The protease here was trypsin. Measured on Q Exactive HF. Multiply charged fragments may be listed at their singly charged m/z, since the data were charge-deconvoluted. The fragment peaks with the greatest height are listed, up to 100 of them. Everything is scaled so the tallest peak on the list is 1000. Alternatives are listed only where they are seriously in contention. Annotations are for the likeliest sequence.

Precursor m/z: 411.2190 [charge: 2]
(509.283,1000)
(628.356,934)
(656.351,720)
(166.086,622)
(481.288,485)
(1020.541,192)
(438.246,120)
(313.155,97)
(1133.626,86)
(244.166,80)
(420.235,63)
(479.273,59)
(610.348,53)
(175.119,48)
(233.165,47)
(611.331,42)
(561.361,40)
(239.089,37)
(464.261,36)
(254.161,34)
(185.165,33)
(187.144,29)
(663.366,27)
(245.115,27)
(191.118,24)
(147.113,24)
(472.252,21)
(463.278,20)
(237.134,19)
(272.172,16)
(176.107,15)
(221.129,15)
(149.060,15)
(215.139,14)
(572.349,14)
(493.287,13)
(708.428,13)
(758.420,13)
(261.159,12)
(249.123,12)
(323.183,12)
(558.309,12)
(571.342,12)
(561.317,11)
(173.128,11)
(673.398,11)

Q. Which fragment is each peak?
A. 509.283 b5 | 628.356 a6 | 656.351 b6 | 166.086 y1 | 481.288 a5 | 438.246 b4 | 313.155 y2 | 420.235 b4-H2O | 254.161 b2 | 237.134 b2-NH3

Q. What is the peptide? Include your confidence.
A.
1) RPPSAFF: 90%

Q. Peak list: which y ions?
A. y1 and y2.

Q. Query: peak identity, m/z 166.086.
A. It is y1 at m/z 166.086: the last residue (F), charge 1+.

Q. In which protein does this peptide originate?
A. High mobility group protein B1 (Hmgb1, P63158), residues 97 to 103 (shared; other genes: 1).

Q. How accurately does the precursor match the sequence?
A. By calculation the m/z is 411.2189, which means an error of +0.3 ppm.